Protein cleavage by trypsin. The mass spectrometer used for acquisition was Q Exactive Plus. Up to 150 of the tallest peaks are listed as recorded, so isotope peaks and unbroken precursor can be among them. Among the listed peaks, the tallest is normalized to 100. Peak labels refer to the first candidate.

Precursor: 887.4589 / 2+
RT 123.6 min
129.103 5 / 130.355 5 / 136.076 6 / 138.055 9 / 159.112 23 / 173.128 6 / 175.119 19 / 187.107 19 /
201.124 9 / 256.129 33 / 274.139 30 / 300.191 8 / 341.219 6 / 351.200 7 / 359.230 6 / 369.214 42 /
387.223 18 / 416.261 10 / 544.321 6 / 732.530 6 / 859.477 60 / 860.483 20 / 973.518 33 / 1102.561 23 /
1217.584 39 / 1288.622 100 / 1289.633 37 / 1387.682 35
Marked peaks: y1 +R at 175.119, y4 +GAL at 416.261, y5 +Q at 544.321, y8 +PFA at 859.477, y9 +N at 973.518, y10 +E at 1102.561, y11 +D at 1217.584, y12 +A at 1288.622, y13 +V at 1387.682, b2 +SV at 187.107, b3 +S at 274.139, b4 +L at 387.223, b3-H2O at 256.129, b4-H2O at 369.214, a2 at 159.112, a4 at 359.230, internal-SL-CO at 173.128, internal-SL at 201.124, internal-VSL at 300.191, y8 isotope at 860.483, y12 isotope at 1289.633
Peptide candidates:
* SVSLVADENPFAQGALR: near certain, 99%
Precursor mass error: -1.4 ppm | Intensity explained: 93% | Bonds covered: 11 of 16 | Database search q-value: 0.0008 | Organism: Bos taurus | Precursor neutral mass: 1772.903 Da | Order taken from the database: S1-V2, P10-A12, G14-L16